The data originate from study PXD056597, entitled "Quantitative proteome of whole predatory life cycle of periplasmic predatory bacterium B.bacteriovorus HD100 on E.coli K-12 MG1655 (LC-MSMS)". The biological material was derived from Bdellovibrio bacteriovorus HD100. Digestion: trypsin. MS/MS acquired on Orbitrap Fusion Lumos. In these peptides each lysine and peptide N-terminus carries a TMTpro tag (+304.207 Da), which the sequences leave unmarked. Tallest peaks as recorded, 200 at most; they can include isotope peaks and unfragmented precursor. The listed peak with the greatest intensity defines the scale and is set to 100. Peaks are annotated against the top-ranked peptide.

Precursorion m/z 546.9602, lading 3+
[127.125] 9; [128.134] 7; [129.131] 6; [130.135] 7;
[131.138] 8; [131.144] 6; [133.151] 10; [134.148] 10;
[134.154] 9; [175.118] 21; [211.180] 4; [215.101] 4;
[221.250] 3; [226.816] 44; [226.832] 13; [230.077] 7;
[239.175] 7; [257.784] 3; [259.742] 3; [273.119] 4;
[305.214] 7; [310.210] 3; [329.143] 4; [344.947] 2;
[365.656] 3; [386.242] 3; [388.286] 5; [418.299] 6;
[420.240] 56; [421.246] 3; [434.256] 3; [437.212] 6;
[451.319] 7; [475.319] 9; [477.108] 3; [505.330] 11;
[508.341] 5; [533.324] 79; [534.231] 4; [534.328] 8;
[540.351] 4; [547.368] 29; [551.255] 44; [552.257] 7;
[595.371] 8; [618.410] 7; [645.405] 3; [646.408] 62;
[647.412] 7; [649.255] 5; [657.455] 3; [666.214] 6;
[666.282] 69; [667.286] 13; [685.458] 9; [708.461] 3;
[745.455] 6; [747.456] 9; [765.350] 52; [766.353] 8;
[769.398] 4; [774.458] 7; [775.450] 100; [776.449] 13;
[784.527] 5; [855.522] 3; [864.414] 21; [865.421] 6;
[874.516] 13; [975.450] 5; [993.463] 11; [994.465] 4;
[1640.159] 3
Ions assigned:
127.125	reporter ion
128.134	reporter ion
129.131	reporter ion
130.135	reporter ion
131.138	reporter ion
131.144	reporter ion
133.151	reporter ion
134.148	reporter ion
134.154	reporter ion
175.118	y1
215.101	int. VD
230.077	int. DN
273.119	y2-NH3
305.214	cleaved tag
329.143	int. VDN
420.240	b1
421.246	b1 isotope
437.212	y3
505.330	a2
533.324	b2
534.231	y4-NH3
534.328	b2 isotope
551.255	y4
552.257	y4 isotope
618.410	a3
646.408	b3
647.412	b3 isotope
649.255	y5-NH3
666.282	y5
667.286	y5 isotope
747.456	a4
765.350	y6
766.353	y6 isotope
775.450	b4
776.449	b4 isotope
864.414	y7
865.421	y7 isotope
874.516	b5
975.450	y8-H2O
993.463	y8
994.465	y8 isotope
Possible identities:
1. DLLEVVDNFDR - 99%
Monoisotopic mass: 1637.8585 Da; Matched intensity: 77%; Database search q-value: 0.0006; Taxon: Bdellovibrio bacteriovorus